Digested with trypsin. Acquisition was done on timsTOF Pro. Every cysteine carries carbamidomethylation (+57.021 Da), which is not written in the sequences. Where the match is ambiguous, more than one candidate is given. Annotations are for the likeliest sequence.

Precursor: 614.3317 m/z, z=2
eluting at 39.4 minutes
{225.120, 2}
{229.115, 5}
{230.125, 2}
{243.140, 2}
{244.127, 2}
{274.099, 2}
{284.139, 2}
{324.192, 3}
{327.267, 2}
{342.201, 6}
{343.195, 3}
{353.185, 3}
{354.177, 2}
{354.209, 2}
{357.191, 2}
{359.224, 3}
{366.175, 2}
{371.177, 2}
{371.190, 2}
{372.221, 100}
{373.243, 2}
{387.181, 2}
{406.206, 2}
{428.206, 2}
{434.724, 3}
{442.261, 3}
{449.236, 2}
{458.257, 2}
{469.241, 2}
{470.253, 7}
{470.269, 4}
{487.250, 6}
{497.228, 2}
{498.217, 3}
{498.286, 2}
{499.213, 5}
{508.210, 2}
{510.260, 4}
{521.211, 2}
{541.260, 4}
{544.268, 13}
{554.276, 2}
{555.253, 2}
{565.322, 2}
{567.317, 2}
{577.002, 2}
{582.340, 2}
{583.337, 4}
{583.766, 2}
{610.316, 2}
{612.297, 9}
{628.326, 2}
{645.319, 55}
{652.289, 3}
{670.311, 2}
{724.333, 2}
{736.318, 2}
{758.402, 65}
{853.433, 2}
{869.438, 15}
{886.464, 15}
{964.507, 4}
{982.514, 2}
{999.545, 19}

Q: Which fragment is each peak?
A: 229.12 b2, 324.19 b3-H2O, 342.20 b3, 343.20 QIT internal, 371.19 y8-NH3^2+, 372.22 y4, 434.72 y9-H2O^2+, 469.24 y5-H2O, 470.27 b4, 487.25 y5, 544.27 y6, 583.34 b5, 645.32 y7, 758.40 y8, 869.44 y9-NH3, 886.46 y9, 982.51 y10-NH3, 999.55 y10

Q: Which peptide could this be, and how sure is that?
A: VELQITGDPGAK
Confidence: 99%
Next best: none

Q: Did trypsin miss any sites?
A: Count: 0.

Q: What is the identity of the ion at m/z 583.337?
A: The ion b5 gives the peak at m/z 583.337; it corresponds to the first 5 residues (VELQI), charge 1+.

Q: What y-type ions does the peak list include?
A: y4, y5, y6, y7, y8, y9 and y10.